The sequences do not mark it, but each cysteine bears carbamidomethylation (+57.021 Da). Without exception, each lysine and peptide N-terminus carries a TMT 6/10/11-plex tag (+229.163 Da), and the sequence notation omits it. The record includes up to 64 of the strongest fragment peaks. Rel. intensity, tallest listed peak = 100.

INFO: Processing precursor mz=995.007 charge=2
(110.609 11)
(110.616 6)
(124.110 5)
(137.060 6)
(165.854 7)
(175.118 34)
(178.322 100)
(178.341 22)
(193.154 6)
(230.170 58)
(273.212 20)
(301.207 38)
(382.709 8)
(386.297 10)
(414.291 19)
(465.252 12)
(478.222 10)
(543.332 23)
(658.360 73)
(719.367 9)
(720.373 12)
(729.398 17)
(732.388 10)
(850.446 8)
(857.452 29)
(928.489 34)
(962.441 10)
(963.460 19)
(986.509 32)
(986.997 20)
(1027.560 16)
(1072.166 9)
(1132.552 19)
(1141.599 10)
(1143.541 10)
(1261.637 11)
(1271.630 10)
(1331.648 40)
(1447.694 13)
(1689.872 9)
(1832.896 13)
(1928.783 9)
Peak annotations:
- 658.36: b4
- 230.17: whole tag
- 1331.65: y12
- 301.21: b1
- 928.49: b7
- 175.12: y1
- 857.45: b6
- 543.33: b3
- 273.21: a1
- 1132.55: y10
- 414.29: b2
- 729.40: b5
- 1027.56: b8
- 1141.60: b9
- 962.44: y8
- 478.22: y4
- 386.30: a2
- 719.37: y6
Sequence: ALEDAQAVNEQLSSER [99%]
Formula: C79[13C]4H138N23[15N]O32 | Calculated monoisotopic mass: 1988.0014 Da | Share of listed intensity explained: 56% | Protein match: Centrosomal protein of 131 kDa (CEP131, Q9UPN4) | Protein positions: 978-993 | Taxon: Homo sapiens | Measured neutral mass: 1987.999 Da | Residues the ladder does not order: Q11-L12, S13-E15

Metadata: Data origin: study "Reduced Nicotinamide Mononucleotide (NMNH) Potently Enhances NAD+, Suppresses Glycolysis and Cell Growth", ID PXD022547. The sample derives from Homo sapiens. Protein cleavage by trypsin. Fragmentation was carried out by HCD, with Orbitrap Fusion Lumos as the instrument.